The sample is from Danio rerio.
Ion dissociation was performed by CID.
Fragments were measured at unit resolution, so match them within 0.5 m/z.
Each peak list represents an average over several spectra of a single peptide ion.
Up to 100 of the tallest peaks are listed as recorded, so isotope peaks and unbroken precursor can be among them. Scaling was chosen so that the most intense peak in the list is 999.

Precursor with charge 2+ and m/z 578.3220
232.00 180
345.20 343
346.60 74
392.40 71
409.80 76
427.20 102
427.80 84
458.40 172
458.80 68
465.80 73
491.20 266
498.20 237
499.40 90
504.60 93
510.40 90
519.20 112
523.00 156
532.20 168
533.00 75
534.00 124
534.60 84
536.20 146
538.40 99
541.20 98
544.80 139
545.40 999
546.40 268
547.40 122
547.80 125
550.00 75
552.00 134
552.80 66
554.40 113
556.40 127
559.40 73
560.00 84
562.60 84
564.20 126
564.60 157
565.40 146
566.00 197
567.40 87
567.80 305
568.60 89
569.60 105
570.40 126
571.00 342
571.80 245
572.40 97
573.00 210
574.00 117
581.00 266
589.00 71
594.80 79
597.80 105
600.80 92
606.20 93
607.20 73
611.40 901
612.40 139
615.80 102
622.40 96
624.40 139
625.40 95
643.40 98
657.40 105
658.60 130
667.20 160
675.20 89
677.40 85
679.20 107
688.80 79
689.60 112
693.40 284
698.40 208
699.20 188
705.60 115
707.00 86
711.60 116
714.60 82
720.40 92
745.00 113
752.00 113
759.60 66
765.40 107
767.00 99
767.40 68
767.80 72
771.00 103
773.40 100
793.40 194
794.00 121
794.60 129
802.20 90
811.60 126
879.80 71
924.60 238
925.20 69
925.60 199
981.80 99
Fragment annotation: 345.20: y3, 458.40: y4, 545.40: y5, 427.20: b4, 498.20: b5, 611.40: b6, 698.40: b7, 924.60: b9, 569.60: precursor-H2O 2+, 499.40: b5 M+1, 546.40: y5 M+1, 612.40: b6 M+1
Likeliest peptide: Q[Gln->pyro-Glu]LSDAISIIGR, 0.99
Modifications: cyclisation to pyroglutamate on Q1 | Elemental formula: C50H86N14O17 | Monoisotopic mass: 1154.6295 Da | Explained intensity: 26% | Bonds covered: 6 of 10 | From protein: Exportin-2 (cse1l, Q7SZC2) | Organism: Danio rerio